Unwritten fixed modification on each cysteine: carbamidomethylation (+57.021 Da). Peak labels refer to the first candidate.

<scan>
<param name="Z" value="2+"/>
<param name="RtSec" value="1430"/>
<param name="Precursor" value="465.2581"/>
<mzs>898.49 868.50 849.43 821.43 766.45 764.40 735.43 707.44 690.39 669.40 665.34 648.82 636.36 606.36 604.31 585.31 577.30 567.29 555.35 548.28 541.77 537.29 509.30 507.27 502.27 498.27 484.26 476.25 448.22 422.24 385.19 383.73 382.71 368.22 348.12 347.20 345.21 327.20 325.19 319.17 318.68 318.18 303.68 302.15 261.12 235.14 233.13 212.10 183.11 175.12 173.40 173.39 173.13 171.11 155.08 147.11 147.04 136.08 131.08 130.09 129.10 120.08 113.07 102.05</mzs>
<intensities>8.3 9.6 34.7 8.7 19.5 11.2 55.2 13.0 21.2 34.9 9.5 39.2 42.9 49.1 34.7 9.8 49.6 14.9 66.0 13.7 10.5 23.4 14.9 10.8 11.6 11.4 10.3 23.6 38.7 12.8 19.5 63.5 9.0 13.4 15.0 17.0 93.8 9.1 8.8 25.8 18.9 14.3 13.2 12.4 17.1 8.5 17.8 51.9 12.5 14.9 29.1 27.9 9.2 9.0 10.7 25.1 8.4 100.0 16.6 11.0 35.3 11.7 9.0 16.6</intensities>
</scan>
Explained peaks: 147.11 -> y1 | 345.21 -> y3 | 555.35 -> y5 | 669.40 -> y6 | 766.45 -> y7 | 383.73 -> y7++ | 261.12 -> b2 | 585.31 -> b5 | 129.10 -> y1-H2O | 130.09 -> y1-NH3 | 327.20 -> y3-H2O | 567.29 -> b5-H2O | 233.13 -> a2 | 325.19 -> int NPI | 422.24 -> int PNPI | 136.08 -> Y immonium
Best match: YPNPIPTK 0.80; or anything else 0.20
Precursor neutral mass: 928.502 Da
Further peaks fit a co-eluting peptide: RHGSVVVYDSALTETAR/4 at m/z 465.99, with 175.12 -> y1 | 347.20 -> y3 | 476.25 -> y4 | 537.29 -> b5 | 577.30 -> y5 | 636.36 -> b6 | 690.39 -> y6 | 735.43 -> b7 | 898.49 -> b8

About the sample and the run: In terms of species, the sample is from Ferrimicrobium acidiphilum DSM 19497. Sample details: run type: fraction series; strain: DSM 19497; material: cells; fraction: basic reverse phase fraction 07. Digestion of the proteins employed trypsin. The fragmentation method was HCD, and the measurements were made on Orbitrap Fusion.